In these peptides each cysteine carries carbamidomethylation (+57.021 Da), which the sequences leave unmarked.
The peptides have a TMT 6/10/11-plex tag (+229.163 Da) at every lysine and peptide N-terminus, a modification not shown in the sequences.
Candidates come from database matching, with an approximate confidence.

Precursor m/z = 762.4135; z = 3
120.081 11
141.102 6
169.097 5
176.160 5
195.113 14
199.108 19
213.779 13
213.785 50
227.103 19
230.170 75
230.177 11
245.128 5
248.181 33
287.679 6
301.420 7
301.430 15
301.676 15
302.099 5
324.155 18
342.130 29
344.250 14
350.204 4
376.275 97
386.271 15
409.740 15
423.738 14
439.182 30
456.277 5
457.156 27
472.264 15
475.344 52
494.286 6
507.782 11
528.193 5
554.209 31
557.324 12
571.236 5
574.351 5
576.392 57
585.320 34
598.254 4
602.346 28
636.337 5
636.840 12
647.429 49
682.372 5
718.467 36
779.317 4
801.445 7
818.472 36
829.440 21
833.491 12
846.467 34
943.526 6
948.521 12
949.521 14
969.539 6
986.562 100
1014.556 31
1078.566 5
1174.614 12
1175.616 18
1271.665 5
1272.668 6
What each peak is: Imm-F 120.08 | PA-28 internal 141.10 | PA internal 169.10 | PP internal 195.11 | EP-28 internal 199.11 | EP internal 227.10 | tag ion 230.17 | PF internal 245.13 | b3^2 301.68 | DDA internal 302.10 | PPE internal 324.16 | PED internal 342.13 | b4^2 350.20 | y1 376.28 | b1 386.27 | b5^2 423.74 | PPED internal 439.18 | b2-17 456.28 | PEDD internal 457.16 | b6^2 472.26 | y2 475.34 | b7^2 507.78 | PEDDA internal 528.19 | PPEDD internal 554.21 | a3 574.35 | y3 576.39 | b3-17 585.32 | b3 602.35 | y10^2 636.34 | y4 647.43 | b4-17 682.37 | y5 718.47 | a5 818.47 | b5-17 829.44 | y6 833.49 | b5 846.47 | b6 943.53 | y7 948.52 | a7 986.56 | b7 1014.56 | y9 1174.61 | y9+i 1175.62 | y10 1271.67 | y10+i 1272.67
First choice: RSEPFPAPPEDDAATVK, 0.99
Chemical formula: C96[13C]8H163N23[15N]2O32
Theoretical neutral mass: 2284.2105 Da
Backbone bonds with an ion: 14 of 16
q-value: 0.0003
Source protein: Katanin p80 WD40 repeat-containing subunit B1 (Katnb1, Q8BG40)
Position in protein: 399-415
Order not fixed by the main ion series: S2-E3, P9-E10

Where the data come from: The analysed material came from Mus musculus. Sample details: run type: fraction series; material: hippocampus; time: 12 months of age; extract: RIPA-insoluble fraction (8 M urea, 2% SDS); tmt mix: wild type and N40K transgenic; fraction: 29. Enzyme: trypsin. Instrument used: Q Exactive HF. Fragmentation used: HCD.